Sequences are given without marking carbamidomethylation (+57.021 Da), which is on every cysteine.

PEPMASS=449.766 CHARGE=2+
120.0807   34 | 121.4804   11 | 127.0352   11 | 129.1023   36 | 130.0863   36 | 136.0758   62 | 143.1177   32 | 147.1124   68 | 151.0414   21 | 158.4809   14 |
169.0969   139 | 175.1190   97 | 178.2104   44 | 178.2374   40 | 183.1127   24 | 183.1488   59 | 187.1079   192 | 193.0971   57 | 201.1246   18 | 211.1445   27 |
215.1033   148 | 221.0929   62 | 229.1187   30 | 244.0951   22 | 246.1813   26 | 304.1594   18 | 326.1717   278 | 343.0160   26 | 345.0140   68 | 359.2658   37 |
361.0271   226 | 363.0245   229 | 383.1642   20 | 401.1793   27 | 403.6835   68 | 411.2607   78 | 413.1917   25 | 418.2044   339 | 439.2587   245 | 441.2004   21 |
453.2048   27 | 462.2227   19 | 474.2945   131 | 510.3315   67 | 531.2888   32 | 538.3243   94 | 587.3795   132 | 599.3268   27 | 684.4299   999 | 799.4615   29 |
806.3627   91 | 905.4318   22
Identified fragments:
y1 147.11
y2 246.18
y3 359.27
y4 474.29
y5 587.38
y6 684.43
y7 799.46
b2 215.10
y1-H2O 129.10
y1-NH3 130.09
a2 187.11
int DPL 326.17
int PLDL 439.26
int DPLD 441.20
int PLDLV 538.32
Assignment: VDPLDLVK
Conf.: 99%
Formula: C41H71N9O13; Intensity explained: 53%; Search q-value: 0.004; Measured neutral mass: 897.517 Da; Specificity: one end was not made by the enzyme

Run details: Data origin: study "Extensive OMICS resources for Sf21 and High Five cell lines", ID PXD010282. Organisms in this study: Spodoptera frugiperda and Trichoplusia ni. Experimental condition: strain: High Five; material: cells; extract: tryptic peptides, high pH reversed-phase prefractionated; method: MaxQuant Andromeda peak list, HCD FTMS. The digestion used trypsin. Fragment peaks have been charge-reduced to 1+ wherever their charge could be determined.